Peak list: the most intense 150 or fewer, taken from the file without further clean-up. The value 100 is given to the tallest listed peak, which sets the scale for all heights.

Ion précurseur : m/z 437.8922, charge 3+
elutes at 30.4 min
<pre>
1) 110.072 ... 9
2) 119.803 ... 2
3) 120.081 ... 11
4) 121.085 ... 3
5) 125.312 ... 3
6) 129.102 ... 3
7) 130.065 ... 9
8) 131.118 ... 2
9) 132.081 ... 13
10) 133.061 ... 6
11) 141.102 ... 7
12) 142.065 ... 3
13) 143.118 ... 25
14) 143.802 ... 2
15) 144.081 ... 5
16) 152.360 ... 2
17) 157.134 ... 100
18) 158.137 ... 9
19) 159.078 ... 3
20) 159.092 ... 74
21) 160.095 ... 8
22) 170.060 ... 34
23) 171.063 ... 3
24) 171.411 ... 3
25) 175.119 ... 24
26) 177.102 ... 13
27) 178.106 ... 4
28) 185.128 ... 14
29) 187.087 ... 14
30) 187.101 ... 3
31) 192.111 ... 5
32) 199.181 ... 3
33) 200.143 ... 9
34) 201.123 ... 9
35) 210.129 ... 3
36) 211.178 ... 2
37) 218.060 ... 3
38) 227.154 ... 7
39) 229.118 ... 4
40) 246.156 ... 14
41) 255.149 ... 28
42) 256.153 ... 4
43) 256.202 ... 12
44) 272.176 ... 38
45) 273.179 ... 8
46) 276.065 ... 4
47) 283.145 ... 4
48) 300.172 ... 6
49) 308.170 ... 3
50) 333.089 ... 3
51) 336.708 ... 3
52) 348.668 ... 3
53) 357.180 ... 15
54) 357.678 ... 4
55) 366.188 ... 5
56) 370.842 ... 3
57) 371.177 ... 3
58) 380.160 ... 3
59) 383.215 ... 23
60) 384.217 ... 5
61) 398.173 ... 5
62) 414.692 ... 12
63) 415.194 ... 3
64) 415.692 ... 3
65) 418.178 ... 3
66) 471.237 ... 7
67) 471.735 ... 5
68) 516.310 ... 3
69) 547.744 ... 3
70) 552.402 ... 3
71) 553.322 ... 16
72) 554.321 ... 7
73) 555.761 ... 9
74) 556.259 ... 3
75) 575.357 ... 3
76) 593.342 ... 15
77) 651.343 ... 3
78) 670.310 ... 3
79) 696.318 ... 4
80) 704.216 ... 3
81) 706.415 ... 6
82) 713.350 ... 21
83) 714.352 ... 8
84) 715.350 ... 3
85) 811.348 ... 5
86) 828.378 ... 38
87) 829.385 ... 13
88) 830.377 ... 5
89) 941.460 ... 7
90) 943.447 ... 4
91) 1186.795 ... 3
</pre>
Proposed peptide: AIWIDC[+57.0215]GIHAR, 99%
Mods: carbamidomethylation on C6
Calculated mass: 1310.6554 Da
Mass error: -0.5 ppm
Share of listed intensity explained: 63%
Backbone bonds with an ion: 8 of 10
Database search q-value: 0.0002
From protein: Carboxypeptidase B2 (LOC106574315, A0A1S3MQX7)
Residues: 175-185
Organism: Salmo salar
Measured neutral mass: 1310.655 Da
Order not shown by the fragments: A1-I2, G7-I8
Marked peaks:
y1	175.119
y2	246.156
y3	383.215
y3++	192.111
y5	553.322
y6	713.350
y6++	357.180
y7	828.378
y7++	414.692
y8	941.460
y8++	471.237
b2	185.128
y3-NH3	366.188
y6-NH3	696.318
y6-NH3++	348.668
y7-NH3	811.348
y9-NH3++	555.761
a2	157.134
ID-CO internal	201.123
C[+57.0215]G internal	218.060
ID internal	229.118
IW-CO internal	272.176
DC[+57.0215] internal	276.065
IW internal	300.172
GIH internal	308.170
DC[+57.0215]G internal	333.089
imm(H)	110.072
imm(W)	159.092
a2 iso1	158.137
imm(W) iso1	160.095
IW-CO internal iso1	273.179
y6++ iso1	357.678
y3 iso1	384.217
y7++ iso1	415.194
y8++ iso1	471.735
y5 iso1	554.321
y9-NH3++ iso1	556.259
y6 iso1	714.352
y6 iso2	715.350
y7 iso1	829.385

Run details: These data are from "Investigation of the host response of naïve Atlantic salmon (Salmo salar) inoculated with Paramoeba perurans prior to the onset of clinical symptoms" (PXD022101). Organism(s): Salmo salar. Sample conditions: material: blood serum. Enzymatic digestion was performed using trypsin. Instrument: Q Exactive, HCD.